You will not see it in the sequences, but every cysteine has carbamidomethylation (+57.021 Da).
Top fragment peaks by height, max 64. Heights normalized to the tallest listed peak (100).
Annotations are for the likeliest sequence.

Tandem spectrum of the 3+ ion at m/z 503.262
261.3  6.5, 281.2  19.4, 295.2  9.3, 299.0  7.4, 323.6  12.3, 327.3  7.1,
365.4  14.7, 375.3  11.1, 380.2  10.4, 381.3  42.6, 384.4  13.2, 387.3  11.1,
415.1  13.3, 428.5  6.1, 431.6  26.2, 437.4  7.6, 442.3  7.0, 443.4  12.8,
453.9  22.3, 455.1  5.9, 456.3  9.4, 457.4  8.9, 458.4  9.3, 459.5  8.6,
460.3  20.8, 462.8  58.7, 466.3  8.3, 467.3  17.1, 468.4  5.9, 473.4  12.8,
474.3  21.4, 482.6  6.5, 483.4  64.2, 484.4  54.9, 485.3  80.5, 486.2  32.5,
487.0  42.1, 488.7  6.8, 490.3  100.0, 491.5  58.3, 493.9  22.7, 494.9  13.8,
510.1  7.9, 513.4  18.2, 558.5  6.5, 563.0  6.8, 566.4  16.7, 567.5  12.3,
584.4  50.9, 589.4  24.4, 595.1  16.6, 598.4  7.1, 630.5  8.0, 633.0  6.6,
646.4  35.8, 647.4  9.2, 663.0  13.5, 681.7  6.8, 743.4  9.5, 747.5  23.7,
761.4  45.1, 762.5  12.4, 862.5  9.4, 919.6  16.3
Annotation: 490.3 is y4; 589.4 is y5; 862.5 is y7; 428.5 is y10+++; 646.4 is b5; 380.2 is b6++; 919.6 is b7; 460.3 is b7++; 510.1 is b8++; 473.4 is y4-NH3; 633.0 is y10-H2O++; 558.5 is b9-H2O++; 295.2 is a3 or y5++; 375.3 is y3 or y6++; 647.4 is b5 13C
Likeliest peptide: KPPWHLCVDVEK - probable
Elemental formula: C69H106N18O18S; Matched intensity: 22%; Cleavages seen: 5 of 11; Protein: DNA helicase B (HELB, Q8NG08); Taxon: Homo sapiens

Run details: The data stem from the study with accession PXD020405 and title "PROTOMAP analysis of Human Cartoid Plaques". Organism(s): Homo sapiens. Experimental condition: material: carotid atherosclerotic plaque tissue; clinical group: carotid atherosclerosis; method: SDS-PAGE in-gel tryptic digest, label-free LC-MS/MS; fraction: gel band 11. The peptides result from digestion with trypsin. Fragmentation technique: CID. Expect fragment mass errors of up to 0.5 m/z.